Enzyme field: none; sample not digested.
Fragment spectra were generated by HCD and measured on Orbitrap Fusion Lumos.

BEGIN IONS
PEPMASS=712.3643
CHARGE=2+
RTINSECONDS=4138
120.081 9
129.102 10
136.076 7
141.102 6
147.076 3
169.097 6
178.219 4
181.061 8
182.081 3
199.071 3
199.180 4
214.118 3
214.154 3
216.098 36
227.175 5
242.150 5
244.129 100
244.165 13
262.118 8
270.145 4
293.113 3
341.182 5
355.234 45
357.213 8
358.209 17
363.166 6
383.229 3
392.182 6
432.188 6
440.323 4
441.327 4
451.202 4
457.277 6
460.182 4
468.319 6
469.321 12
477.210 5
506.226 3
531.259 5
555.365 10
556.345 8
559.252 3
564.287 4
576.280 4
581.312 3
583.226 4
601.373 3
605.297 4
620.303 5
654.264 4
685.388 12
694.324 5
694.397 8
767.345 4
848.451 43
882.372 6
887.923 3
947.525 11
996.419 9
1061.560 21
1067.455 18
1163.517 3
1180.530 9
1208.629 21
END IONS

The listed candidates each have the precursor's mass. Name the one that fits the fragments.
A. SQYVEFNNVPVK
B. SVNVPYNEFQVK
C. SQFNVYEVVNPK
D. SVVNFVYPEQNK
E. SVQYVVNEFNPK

Final answer: C, SQFNVYEVVNPK.

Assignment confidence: 99%
Fragment matches: y(7) = 848.451, b(2) = 216.098, y(10) = 1208.629, y(9) = 1061.560, y(3) = 358.209, y(2) = 244.165, y(6) = 685.388, y(8) = 947.525, y(1)-H2O = 129.102, F immonium = 120.081, y(5) = 556.345, Y immonium = 136.076, y(4) = 457.277, b(3) = 363.166, int. VYE = 392.182, b(4) = 477.210, y(3)-NH3 = 341.182, b(5) = 576.280, b(4)-NH3 = 460.182, b(2)-NH3 = 199.071, int. NVYE = 506.226, b(5)-NH3 = 559.252